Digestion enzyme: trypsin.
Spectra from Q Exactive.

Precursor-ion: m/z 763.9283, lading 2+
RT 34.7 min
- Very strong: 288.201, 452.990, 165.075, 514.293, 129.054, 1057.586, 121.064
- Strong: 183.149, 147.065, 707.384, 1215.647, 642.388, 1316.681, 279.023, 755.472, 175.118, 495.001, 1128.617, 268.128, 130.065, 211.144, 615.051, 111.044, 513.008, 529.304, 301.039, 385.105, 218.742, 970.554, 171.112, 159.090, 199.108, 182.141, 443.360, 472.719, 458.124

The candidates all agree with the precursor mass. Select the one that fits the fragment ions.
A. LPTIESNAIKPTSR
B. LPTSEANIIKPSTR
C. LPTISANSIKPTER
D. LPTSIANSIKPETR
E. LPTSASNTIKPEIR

E

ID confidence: 99%
Annotated peaks: [(175.12, "y1+"), (288.20, "y2+"), (514.29, "y4+"), (642.39, "y5+"), (755.47, "y6+"), (970.55, "y8+"), (1057.59, "y9+"), (529.30, "y9++"), (1128.62, "y10+"), (1215.65, "y11+"), (1316.68, "y12+"), (707.38, "y13++"), (211.14, "b2+"), (183.15, "a2+"), (171.11, "internal-PT-CO"), (199.11, "internal-PT")]